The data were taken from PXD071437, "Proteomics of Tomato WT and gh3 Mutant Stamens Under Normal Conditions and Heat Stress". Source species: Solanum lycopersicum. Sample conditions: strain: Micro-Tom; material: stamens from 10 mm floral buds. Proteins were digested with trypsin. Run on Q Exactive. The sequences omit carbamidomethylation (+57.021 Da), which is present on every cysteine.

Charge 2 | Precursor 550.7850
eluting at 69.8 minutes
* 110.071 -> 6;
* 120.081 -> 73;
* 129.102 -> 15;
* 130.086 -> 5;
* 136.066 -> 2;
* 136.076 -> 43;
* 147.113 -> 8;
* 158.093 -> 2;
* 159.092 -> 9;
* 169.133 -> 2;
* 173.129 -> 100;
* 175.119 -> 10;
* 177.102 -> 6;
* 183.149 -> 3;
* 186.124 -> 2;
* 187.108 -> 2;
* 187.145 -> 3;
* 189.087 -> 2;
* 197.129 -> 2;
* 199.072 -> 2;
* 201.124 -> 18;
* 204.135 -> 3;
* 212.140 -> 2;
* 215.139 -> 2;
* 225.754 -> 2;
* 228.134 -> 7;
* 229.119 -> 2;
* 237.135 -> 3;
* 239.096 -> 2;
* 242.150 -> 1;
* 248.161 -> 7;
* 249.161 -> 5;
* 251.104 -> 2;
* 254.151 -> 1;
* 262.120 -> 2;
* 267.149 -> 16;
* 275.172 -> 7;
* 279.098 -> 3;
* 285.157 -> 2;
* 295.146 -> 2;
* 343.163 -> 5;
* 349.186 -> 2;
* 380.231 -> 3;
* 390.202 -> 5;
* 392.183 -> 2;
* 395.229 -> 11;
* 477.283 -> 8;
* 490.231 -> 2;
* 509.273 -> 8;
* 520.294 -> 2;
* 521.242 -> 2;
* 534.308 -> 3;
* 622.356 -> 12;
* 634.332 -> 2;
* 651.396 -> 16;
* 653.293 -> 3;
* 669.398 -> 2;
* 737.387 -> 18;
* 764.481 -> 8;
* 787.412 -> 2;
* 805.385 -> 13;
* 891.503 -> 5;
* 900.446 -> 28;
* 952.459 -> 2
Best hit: SLYDLNFTK - very high
Modified residues: none
Formula: C51H77N11O16
Monoisotopic mass: 1099.5550 Da
Error: +0.4 ppm
Explained intensity: 68%
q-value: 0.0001
Protein: Carbamoyl phosphate synthase arginine-specific large chain, chloroplastic (A0A3Q7H3D4)
Residues: 975-983
Protein's organism: Solanum lycopersicum
Precursor neutral mass: 1099.555 Da
Identified fragments:
147.11  y1
248.16  y2
395.23  y3
509.27  y4
622.36  y5
737.39  y6
900.45  y7
201.12  b2
129.10  y1-18
130.09  y1-17
173.13  a2
228.13  LN internal
229.12  DL internal
251.10  YD-28 internal
262.12  NF internal
279.10  YD internal
343.16  DLN internal
392.18  LYD internal
490.23  DLNF internal
120.08  immonium F
136.08  immonium Y